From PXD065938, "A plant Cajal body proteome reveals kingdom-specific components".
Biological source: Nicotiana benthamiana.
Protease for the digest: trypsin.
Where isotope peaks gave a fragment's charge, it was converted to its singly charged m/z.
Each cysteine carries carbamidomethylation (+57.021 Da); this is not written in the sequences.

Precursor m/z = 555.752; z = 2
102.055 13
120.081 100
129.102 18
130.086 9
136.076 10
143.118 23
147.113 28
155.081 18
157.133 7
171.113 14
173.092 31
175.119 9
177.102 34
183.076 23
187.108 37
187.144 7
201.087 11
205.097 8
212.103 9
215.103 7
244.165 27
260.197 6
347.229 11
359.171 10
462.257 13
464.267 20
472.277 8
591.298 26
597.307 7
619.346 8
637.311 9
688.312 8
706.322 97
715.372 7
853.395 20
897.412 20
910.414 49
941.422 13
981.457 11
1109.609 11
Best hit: EAGFDEDSIK 0.99
PTMs: none
Theoretical neutral mass: 1109.4877 Da
Interpreted peaks: 120.081: immonium F, 706.322: y6, 910.414: y8, 177.102: internal GF-CO, 173.092: a2, 147.113: y1, 591.298: y5, 183.076: b2-H2O, 853.395: y7, 129.102: y1-H2O, 462.257: y4, 102.055: a1, 347.229: y3, 981.457: y9, 201.087: b2, 130.086: y1-NH3, 205.097: internal GF, 688.312: y6-H2O, 260.197: y2